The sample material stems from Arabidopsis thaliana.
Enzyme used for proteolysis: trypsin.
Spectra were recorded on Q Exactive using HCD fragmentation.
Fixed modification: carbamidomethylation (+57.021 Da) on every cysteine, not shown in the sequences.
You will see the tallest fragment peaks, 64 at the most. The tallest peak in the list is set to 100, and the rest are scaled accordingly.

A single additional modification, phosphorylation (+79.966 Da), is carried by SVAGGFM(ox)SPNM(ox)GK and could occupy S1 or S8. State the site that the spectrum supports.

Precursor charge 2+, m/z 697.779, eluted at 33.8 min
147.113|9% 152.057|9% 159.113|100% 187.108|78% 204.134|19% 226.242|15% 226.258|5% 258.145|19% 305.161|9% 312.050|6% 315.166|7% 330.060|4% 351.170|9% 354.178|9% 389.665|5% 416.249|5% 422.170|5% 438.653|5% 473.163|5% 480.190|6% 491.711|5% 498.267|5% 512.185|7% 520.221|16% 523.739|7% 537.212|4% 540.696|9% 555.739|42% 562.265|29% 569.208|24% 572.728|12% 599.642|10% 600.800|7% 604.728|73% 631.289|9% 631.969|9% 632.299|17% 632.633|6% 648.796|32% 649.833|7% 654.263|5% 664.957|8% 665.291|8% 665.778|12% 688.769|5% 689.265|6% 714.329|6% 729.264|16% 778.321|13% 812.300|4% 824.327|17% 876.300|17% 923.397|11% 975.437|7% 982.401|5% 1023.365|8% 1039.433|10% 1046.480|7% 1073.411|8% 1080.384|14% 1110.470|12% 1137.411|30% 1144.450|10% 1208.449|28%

When tested against y11^2+ at 604.728, y10 at 1137.411 and y11 at 1208.449, the placement at S8 holds and the placement at S1 does not. It is on S8, making the peptide SVAGGFM(ox)S(ph)PNM(ox)GK.

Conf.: 99%
Assigned peaks: y1 +K 147.11 | y2 +G 204.13 | y3 +M(ox) 351.17 | y5 +PN 562.27 | y6 +S(ph) 729.26 | y7 +M(ox) 876.30 | y7^2+ 438.65 | y8 +F 1023.37 | y8^2+ 512.19 | y9 +G 1080.38 | y9^2+ 540.70 | y10 +G 1137.41 | y10^2+ 569.21 | y11 +A 1208.45 | y11^2+ 604.73 | y12^2+ +V 654.26 | b2 +SV 187.11 | b3 +A 258.15 | b4 +G 315.17 | y5-CH4SO 498.27 | y6-H3PO4 631.29 | y7-H3PO4 778.32 | y7-CH4SO 812.30 | y7-H3PO4^2+ 389.67 | y8-CH4SO^2+ 480.19 | y9-H3PO4^2+ 491.71 | y10-H3PO4 1039.43 | y10-CH4SO 1073.41 | y10-H3PO4^2+ 520.22 | y10-CH4SO^2+ 537.21 | y11-H3PO4 1110.47 | y11-CH4SO 1144.45 | y11-H3PO4^2+ 555.74 | y11-CH4SO^2+ 572.73 | b5-H2O 354.18 | a2 159.11 | precursor-H3PO4^2+ 648.80 | precursor-CH4SO^2+ 665.78 | precursor-H2O^2+ 688.77 | precursor-NH3^2+ 689.27